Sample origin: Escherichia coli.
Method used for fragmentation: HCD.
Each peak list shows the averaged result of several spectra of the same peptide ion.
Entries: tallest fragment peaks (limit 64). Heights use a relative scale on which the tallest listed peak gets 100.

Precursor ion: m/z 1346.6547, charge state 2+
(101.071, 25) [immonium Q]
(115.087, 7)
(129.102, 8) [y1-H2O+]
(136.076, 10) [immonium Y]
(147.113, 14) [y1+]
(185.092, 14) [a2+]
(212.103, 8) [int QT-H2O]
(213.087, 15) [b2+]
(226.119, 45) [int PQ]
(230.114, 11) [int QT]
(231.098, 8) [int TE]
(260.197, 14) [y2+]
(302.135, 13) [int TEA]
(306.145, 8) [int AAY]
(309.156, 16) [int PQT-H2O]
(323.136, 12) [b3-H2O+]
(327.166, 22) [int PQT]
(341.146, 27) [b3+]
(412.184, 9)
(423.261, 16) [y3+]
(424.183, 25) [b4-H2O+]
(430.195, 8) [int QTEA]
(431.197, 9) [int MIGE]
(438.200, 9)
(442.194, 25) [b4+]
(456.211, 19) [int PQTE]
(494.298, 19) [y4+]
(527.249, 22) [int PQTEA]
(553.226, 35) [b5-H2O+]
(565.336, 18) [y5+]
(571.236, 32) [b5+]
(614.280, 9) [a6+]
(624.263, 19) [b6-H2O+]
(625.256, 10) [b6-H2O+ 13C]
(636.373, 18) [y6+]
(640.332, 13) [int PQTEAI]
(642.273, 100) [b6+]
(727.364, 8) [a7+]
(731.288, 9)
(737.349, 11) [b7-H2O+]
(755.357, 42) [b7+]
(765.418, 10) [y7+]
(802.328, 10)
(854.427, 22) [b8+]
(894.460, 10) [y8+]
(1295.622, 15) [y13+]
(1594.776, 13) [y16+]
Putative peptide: DPQTEAIVMIGEIGGSAEEEAAAYIK (confidence 99%)
Mods: none
Calculated monoisotopic mass: 2691.2949 Da
Backbone bonds with an ion: 17 of 25
Protein: Succinate--CoA ligase [ADP-forming] subunit alpha (sucD, P0AGE9)
Position in protein: 198-223